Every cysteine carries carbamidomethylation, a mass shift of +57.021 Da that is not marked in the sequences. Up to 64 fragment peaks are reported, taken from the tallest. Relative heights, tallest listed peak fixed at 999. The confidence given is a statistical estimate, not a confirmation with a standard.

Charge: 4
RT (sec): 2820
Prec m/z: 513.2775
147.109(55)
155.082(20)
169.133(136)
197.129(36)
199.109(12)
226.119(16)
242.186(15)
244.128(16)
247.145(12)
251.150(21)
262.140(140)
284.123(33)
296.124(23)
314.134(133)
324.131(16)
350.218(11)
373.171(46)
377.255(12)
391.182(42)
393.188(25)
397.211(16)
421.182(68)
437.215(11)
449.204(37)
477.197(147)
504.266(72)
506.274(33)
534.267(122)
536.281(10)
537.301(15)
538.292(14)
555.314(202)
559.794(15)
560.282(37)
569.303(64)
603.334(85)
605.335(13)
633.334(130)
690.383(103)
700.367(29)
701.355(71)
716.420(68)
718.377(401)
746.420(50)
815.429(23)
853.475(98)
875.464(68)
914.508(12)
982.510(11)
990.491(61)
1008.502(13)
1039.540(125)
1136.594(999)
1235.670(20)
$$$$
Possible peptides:
#1 KIPTDYPVPGEHLVIEDK - 99%
Chemical formula: C94H148N22O29; Theoretical neutral mass: 2049.0783 Da; Error: +1.3 ppm; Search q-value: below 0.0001; Protein: Dehydrogenase FUB6 (SMACR_05844, A0A8S8ZIN7); Location: 13-30; Organism: Sordaria macrospora; Precursor neutral mass: 2049.081 Da; Order not shown by the fragments: K1-I2, P3-D5, G10-E11, D17-K18
Labelled peaks:
155.082 → PG internal
169.133 → PV-CO internal
197.129 → PV internal
199.109 → PT internal
242.186 → b2
244.128 → y2-H2O
251.150 → HL internal
262.140 → y2
284.123 → PGE internal
296.124 → PTD-H2O internal
314.134 → PTD internal
324.131 → GEH internal
350.218 → HLV internal
373.171 → y3-H2O
391.182 → y3
421.182 → PGEH internal
437.215 → GEHL internal
477.197 → PTDY internal
504.266 → y4
506.274 → b9(2+)
534.267 → PGEHL internal
537.301 → b5-H2O
538.292 → b5-NH3
555.314 → b5
559.794 → y10-H2O(2+)
560.282 → y10-NH3(2+)
603.334 → y5
633.334 → PGEHLV internal
690.383 → a6
700.367 → b6-H2O
701.355 → b6-NH3
716.420 → y6
718.377 → b6
815.429 → b7
853.475 → y7
1039.540 → y9
1136.594 → y10
1235.670 → y11

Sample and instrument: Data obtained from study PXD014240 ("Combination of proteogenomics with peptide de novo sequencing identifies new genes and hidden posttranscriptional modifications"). Organism(s): Sordaria macrospora. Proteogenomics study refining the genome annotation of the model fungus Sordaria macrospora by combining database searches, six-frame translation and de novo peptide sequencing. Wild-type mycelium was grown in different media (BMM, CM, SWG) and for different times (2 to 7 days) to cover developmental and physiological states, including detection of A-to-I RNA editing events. Recorded for this sample: strain: R19027 (wild type); genotype: wild type; genome: PRJNA391581; material: mycelium; time: 7 days; medium: BMM liquid medium; method: trypsin digestion, pH 8. enzyme=trypsin.